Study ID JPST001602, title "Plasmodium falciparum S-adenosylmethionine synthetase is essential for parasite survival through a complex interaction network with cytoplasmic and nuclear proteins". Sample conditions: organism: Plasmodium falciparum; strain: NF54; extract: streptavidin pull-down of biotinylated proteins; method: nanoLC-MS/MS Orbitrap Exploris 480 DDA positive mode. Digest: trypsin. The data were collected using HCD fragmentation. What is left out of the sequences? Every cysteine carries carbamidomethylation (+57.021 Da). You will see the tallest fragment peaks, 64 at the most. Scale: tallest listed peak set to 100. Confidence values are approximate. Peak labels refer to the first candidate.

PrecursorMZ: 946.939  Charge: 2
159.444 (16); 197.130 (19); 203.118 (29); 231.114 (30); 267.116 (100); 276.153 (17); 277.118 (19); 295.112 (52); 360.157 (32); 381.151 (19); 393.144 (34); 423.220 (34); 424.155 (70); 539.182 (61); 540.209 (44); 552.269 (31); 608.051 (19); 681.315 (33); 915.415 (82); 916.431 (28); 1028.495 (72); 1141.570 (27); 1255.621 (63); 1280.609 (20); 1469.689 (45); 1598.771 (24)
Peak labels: 276.153 = y2 +EK | 423.220 = y3 +F | 552.269 = y4 +E | 681.315 = y5 +E | 915.415 = y7 +SF | 1028.495 = y8 +L | 1141.570 = y9 +I | 1255.621 = y10 +N | 1469.689 = y12 +DV | 1598.771 = y13 +E | 295.112 = b2 +M[Oxidation]F | 424.155 = b3 +E | 539.182 = b4 +D | 231.114 = b2-CH4SO | 360.157 = b3-CH4SO | 267.116 = a2 | 277.118 = internal FE
Potential peptides:
1. M[Oxidation]FEDVNILSFEEFEK [almost certain, 99%]
Mods: oxidation on M1 | Formula: C86H125N17O29S | Theoretical neutral mass: 1891.8550 Da | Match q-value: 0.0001 | Measured neutral mass: 1891.863 Da